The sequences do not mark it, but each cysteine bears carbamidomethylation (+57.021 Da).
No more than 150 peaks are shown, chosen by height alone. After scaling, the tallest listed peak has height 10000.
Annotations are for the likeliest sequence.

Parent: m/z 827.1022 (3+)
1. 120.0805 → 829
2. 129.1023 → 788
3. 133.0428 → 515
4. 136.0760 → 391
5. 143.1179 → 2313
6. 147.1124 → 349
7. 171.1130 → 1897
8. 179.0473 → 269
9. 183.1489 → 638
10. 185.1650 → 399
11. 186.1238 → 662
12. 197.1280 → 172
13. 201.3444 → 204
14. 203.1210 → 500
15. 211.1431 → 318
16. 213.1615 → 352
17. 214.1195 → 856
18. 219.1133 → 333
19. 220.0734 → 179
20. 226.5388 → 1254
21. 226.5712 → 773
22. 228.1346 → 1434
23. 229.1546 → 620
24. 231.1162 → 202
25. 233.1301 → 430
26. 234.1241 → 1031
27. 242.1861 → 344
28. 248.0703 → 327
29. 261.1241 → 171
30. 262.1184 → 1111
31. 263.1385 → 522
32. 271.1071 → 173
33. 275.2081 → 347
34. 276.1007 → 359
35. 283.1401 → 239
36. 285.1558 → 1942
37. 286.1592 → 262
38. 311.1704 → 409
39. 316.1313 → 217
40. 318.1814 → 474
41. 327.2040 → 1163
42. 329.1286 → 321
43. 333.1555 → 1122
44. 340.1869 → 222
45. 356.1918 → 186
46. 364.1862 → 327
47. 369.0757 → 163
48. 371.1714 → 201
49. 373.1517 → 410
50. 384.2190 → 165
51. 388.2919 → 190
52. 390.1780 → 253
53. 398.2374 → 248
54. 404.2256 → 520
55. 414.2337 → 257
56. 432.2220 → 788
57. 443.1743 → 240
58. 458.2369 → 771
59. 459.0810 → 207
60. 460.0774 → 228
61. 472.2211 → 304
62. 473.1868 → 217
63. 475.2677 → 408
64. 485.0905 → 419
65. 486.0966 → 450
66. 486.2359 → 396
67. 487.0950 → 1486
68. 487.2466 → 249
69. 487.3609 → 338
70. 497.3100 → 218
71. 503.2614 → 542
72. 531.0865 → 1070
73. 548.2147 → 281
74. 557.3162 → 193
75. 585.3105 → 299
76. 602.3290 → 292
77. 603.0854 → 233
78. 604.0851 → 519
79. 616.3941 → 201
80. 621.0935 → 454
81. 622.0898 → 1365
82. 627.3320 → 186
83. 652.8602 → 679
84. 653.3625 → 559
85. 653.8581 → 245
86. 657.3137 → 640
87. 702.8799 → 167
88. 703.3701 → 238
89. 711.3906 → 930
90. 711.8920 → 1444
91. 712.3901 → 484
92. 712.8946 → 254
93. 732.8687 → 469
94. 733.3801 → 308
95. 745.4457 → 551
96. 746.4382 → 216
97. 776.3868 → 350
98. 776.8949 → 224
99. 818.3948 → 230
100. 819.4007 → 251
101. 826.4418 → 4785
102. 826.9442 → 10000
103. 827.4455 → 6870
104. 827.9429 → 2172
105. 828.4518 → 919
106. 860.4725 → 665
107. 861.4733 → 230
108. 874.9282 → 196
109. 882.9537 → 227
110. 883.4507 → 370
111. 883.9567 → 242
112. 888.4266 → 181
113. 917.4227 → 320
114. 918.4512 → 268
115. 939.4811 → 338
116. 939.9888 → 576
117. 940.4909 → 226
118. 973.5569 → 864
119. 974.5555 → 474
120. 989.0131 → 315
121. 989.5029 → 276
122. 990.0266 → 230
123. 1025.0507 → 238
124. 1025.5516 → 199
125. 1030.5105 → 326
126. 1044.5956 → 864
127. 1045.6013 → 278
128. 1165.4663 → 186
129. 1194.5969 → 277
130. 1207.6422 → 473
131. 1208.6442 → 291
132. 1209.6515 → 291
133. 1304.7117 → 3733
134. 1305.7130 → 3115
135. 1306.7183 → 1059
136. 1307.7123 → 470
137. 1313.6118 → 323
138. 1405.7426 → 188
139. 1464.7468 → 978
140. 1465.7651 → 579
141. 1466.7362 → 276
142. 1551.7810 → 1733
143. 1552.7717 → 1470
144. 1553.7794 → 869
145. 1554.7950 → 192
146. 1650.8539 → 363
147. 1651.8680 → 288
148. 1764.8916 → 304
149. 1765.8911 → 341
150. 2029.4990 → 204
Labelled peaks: 147.1124 y1+, 275.2081 y2+, 388.2919 y3+, 487.3609 y4+, 616.3941 y5+, 745.4457 y6+, 860.4725 y7+, 973.5569 y8+, 1044.5956 y9+, 1207.6422 y10+, 1304.7117 y11+, 652.8602 y11++, 1464.7468 y12+, 732.8687 y12++, 1551.7810 y13+, 776.3868 y13++, 1650.8539 y14+, 1764.8916 y15+, 882.9537 y15++, 939.4811 y16++, 989.0131 y17++, 171.1130 b2+, 285.1558 b3+, 432.2220 b4+, 503.2614 b5+, 602.3290 b6+, 129.1023 y1-H2O+, 486.2359 b5-NH3+, 585.3105 b6-NH3+, 143.1179 a2+, 475.2677 a5+, 318.1814 int(FAV), 327.2040 int(VIN), 333.1555 int(NFA), 398.2374 int(AVIN), 414.2337 int(INVS), 473.1868 int(DEEV), 120.0805 immonium F, 133.0428 immonium C(cam), 136.0760 immonium Y, 286.1592 b3+ 13C, 653.3625 y11++ 13C, 653.8581 y11++ 13C2, 776.8949 y13++ 13C, 861.4733 y7+ 13C, 883.4507 y15++ 13C, 883.9567 y15++ 13C2, 939.9888 y16++ 13C, 940.4909 y16++ 13C2, 974.5555 y8+ 13C, 1045.6013 y9+ 13C, 1208.6442 y10+ 13C, 1209.6515 y10+ 13C2, 1305.7130 y11+ 13C, 1306.7183 y11+ 13C2, 1307.7123 y11+ 13C3, 1552.7717 y13+ 13C, 1553.7794 y13+ 13C2, 1554.7950 y13+ 13C3, 1651.8680 y14+ 13C, 1765.8911 y15+ 13C
Sequence: GLNFAVINVSCPYALDEEVLKK
Probability: 0.99
Modified residues: only the fixed ones; Formula: C112H179N27O34S; Calculated mass: 2478.2828 Da; Intensity explained: 41%; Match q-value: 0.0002; Protein match: Transketolase (CBS1_07350, A0AAE5XBJ7); Protein positions: 528-549; Species: Fervidobacterium changbaicum; Observed mass: 2478.285 Da; Stretches of unproven order: G1-L2

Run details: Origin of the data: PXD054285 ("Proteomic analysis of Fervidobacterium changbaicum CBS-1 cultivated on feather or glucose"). The sample is from Fervidobacterium changbaicum. Conditions of this sample: strain: CBS-1; genome: CP026721. Cleaved with trypsin. Spectra were acquired on Orbitrap Exploris 480.